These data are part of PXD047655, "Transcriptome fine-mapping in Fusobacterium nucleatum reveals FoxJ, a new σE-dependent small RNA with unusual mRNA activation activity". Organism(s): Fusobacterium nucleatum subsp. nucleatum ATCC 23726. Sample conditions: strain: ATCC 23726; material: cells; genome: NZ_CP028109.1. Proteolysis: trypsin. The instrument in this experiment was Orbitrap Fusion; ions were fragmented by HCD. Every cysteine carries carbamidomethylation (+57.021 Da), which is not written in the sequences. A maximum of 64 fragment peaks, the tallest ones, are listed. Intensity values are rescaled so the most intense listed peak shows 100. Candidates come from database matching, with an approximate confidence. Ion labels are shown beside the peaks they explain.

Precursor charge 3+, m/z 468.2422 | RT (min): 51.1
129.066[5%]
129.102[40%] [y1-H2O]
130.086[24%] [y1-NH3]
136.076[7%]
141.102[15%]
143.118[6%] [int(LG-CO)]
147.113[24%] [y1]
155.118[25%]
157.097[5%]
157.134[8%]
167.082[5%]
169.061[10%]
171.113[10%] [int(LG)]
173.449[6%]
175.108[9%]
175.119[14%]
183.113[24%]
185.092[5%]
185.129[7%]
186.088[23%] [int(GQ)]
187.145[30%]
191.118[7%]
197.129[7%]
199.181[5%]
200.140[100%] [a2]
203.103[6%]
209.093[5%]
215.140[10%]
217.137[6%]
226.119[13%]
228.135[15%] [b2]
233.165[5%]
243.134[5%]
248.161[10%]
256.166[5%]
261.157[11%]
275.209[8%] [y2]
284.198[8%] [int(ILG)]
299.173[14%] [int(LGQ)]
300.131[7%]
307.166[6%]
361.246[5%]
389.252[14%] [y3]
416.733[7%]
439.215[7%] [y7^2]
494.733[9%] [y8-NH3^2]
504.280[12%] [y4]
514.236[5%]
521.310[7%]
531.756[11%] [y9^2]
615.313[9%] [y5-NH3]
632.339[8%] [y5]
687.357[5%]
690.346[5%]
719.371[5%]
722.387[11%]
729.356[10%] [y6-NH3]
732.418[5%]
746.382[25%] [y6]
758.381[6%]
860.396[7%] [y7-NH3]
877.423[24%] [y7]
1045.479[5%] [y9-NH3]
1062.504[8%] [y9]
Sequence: NILGQMNQDNKK (near certain, 99%)
Monoisotopic mass: 1401.7034 Da; Precursor mass error: +0.9 ppm; Intensity explained: 55%; Cleavages seen: 9 of 11; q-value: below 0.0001; Observed mass: 1401.705 Da; Stretches of unproven order: N1-I2, G4-Q5